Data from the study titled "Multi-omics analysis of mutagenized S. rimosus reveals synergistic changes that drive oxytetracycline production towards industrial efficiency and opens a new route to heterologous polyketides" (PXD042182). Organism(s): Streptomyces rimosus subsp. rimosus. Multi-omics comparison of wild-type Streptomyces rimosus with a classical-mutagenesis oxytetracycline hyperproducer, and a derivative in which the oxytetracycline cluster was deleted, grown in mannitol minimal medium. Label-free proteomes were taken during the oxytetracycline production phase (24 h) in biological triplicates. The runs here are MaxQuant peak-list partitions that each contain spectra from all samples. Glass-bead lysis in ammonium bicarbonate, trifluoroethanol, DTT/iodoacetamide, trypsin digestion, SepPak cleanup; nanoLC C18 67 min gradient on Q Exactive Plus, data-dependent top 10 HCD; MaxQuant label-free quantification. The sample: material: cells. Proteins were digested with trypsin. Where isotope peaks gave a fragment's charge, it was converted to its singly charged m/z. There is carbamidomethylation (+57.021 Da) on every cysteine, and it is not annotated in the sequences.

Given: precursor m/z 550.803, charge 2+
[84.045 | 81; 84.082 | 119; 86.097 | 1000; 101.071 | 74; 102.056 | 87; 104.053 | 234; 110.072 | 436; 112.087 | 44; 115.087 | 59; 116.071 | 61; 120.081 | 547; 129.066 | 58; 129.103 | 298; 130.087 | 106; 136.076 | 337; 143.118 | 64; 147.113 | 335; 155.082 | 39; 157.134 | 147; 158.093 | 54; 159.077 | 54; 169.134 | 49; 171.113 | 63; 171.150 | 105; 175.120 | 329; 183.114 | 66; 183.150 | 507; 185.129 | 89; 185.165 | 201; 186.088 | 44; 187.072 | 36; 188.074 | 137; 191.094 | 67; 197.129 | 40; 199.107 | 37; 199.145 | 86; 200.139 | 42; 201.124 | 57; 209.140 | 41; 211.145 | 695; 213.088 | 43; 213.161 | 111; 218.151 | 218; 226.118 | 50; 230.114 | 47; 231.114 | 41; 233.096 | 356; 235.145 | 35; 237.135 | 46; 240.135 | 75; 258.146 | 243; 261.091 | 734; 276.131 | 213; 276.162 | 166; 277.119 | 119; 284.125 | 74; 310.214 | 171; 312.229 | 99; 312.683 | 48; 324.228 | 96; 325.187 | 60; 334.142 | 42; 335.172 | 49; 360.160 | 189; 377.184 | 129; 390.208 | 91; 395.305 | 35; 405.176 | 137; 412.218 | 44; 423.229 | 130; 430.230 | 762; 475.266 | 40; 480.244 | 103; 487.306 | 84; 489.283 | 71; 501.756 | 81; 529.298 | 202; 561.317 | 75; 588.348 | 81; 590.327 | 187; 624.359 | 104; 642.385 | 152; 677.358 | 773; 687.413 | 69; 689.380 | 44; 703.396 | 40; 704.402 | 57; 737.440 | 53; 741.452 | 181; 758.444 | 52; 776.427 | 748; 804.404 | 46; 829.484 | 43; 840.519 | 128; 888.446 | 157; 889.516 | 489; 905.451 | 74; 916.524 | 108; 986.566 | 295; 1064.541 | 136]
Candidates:
#1 MEVVIVPDAK	99%
Calculated mass: 1099.5947 Da
Cleavages seen: 7 of 9
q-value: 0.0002
Order not fixed by the main ion series: M1-E2, P7-D8
Labelled peaks: 147.113: y(1); 218.151: y(2); 430.230: y(4); 529.298: y(5); 642.385: y(6); 741.452: y(7); 840.519: y(8); 261.091: b(2); 360.160: b(3); 129.103: y(1)-H2O; 130.087: y(1)-NH3; 200.139: y(2)-H2O; 201.124: y(2)-NH3; 412.218: y(4)-H2O; 233.096: a(2); 284.125: internal-PDA; 310.214: internal-IVP; 312.229: internal-VVI; 84.045: immonium E-H2O; 84.082: immonium K-NH3; 86.097: immonium L/I; 102.056: immonium E; 104.053: immonium M